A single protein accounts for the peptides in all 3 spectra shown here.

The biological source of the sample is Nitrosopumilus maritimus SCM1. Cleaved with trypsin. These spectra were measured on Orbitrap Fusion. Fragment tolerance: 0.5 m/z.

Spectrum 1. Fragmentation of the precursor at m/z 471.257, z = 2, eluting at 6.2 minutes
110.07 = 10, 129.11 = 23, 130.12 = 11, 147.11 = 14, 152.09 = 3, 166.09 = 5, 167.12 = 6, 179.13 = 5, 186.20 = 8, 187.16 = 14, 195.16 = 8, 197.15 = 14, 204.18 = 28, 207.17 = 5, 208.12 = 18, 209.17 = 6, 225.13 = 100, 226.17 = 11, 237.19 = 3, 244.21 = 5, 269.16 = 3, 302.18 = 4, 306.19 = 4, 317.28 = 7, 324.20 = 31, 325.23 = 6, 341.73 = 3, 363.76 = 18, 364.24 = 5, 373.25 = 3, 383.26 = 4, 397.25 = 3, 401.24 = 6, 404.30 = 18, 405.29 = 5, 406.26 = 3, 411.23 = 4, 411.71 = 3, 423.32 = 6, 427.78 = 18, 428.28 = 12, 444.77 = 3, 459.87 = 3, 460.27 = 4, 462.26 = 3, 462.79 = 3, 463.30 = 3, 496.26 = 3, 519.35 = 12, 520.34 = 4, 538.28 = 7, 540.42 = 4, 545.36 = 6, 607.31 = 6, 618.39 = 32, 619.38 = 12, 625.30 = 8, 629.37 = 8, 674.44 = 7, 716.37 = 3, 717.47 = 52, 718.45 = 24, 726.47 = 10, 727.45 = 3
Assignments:
mz,ion
147.11,y1 +K
204.18,y2 +G
317.28,y3 +L
404.30,y4 +S
519.35,y5 +D
618.39,y6 +V
717.47,y7 +V
427.78,y8 2+ +H
225.13,b2 +SH
324.20,b3 +V
423.32,b4 +V
538.28,b5 +D
625.30,b6 +S
129.11,y1-H2O
186.20,y2-H2O
187.16,y2-NH3
207.17,b2-H2O
208.12,b2-NH3
306.19,b3-H2O
607.31,b6-H2O
197.15,a2
110.07,imm H
619.38,y6 M+1
718.45,y7 M+1
Sequence: SHVVDSLGK - very strong, 99%

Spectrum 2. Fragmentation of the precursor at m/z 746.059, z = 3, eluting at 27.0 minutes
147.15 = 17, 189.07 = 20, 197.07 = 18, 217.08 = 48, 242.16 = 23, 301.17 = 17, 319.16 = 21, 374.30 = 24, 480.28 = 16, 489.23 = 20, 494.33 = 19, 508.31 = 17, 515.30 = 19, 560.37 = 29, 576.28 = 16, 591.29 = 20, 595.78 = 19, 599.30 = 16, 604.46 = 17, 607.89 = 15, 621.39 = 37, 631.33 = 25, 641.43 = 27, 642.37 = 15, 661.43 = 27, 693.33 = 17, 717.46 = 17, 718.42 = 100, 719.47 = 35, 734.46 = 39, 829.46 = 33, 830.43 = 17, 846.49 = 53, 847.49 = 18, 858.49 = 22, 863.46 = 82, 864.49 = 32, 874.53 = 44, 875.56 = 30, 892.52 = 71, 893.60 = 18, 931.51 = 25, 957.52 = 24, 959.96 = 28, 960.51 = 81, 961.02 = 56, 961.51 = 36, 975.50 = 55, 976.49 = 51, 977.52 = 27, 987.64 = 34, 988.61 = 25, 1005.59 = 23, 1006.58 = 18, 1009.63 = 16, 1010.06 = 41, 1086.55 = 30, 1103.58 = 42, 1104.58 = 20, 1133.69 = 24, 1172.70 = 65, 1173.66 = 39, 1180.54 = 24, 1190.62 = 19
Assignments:
mz,ion
147.15,y1 +K
374.30,y3 +NI
489.23,y4 +D
560.37,y5 +A
661.43,y6 +T
718.42,y7 +G
846.49,y8 +Q
975.50,y9 +E
1103.58,y10 +Q
242.16,b2 +QL
508.31,b4 +HE
621.39,b5 +I
734.46,b6 +I
892.52,b8 +GT
1005.59,b9 +L
1133.69,b10 +Q
631.33,b11 2+ +Q
957.52,y9-H2O
1086.55,y10-NH3
717.46,b6-NH3
987.64,b9-H2O
480.28,a4
874.53,b16 2+ or b8-H2O
719.47,y7 M+1
847.49,y8 M+1
893.60,b8 M+1
1006.58,b9 M+1
1104.58,y10 M+1
Sequence: QLHEIIGTLQQEQGTADNIK - very strong, 99%

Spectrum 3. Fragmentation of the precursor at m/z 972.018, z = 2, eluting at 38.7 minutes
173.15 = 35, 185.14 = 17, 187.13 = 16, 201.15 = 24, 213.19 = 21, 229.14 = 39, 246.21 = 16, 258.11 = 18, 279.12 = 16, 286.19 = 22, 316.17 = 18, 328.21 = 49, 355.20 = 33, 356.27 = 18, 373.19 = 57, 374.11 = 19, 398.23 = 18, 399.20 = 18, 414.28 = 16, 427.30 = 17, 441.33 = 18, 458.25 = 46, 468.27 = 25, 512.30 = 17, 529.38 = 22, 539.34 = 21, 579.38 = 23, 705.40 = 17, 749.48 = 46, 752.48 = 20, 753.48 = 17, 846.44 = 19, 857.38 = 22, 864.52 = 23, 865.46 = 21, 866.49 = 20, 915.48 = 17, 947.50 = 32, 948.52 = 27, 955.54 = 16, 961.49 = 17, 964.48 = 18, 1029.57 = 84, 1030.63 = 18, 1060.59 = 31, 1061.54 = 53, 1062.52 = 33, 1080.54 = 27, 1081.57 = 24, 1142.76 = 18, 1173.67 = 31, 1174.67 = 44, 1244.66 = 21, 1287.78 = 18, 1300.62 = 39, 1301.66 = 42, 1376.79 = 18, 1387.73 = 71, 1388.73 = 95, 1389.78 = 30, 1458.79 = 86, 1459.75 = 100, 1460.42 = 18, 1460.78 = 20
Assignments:
mz,ion
846.44,y7
947.50,y8 +T
1060.59,y9 +I
1173.67,y10 +I
1387.73,y12 +TL
229.14,b2 +NN
328.21,b3 +V
427.30,b4 +V
539.34,b5-NH3
752.48,b7-H2O
1080.54,b10-NH3
201.15,a2
Sequence: NNVVETLIITDNTNLNR - very strong, 99%

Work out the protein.
Peptide chain release factor subunit 1 (prf1, A9A1E3).

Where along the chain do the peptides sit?
QLHEIIGTLQQEQGTADNIK (44-63), SHVVDSLGK (69-77), NNVVETLIITDNTNLNR (316-332).

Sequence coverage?
The peptides cover 46 of the 426 residues, i.e. 11%.